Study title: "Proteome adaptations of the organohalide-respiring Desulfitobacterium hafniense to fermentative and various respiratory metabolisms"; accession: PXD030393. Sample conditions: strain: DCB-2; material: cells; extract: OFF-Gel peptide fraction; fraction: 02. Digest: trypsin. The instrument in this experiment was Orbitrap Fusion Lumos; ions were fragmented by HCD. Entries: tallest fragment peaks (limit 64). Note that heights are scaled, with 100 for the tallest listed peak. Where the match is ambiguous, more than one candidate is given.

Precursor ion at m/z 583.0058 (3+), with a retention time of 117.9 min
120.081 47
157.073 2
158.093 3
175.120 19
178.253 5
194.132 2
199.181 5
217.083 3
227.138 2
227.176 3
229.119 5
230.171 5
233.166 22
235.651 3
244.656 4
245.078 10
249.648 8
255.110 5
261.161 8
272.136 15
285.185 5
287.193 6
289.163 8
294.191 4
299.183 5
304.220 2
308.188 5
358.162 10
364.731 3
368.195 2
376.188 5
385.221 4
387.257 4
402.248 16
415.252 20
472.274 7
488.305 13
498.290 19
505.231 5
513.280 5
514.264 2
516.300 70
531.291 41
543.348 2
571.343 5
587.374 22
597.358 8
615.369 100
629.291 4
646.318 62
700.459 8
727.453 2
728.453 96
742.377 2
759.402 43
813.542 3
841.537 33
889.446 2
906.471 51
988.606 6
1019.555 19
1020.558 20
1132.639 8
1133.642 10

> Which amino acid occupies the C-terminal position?
It is arginine (R).

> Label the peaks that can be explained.
175.120 = y1, 289.163 = y2, 402.248 = y3, 531.291 = y4, 646.318 = y5, 759.402 = y6, 906.471 = y7, 1019.555 = y8, 1132.639 = y9, 287.193 = b1, 415.252 = b2, 516.300 = b3, 615.369 = b4, 728.453 = b5, 841.537 = b6, 988.606 = b7, 158.093 = y1-NH3, 272.136 = y2-NH3, 385.221 = y3-NH3, 513.280 = y4-H2O, 514.264 = y4-NH3, 629.291 = y5-NH3, 742.377 = y6-NH3, 889.446 = y7-NH3, 498.290 = b3-H2O, 597.358 = b4-H2O, 387.257 = a2, 488.305 = a3, 587.374 = a4, 700.459 = a5, 813.542 = a6, 199.181 = int LL-CO, 217.083 = int DE-CO, 227.176 = int LL, 229.119 = int ID, 233.166 = int LF-CO, 245.078 = int DE, 261.161 = int LF, 358.162 = int IDE, 376.188 = int FID, 505.231 = int FIDE, 120.081 = imm F, 230.171 = whole tag, 1020.558 = y8 iso1, 1133.642 = y9 iso1

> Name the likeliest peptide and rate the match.
1) (tmt)-GQTVLLFIDEINR [0.99]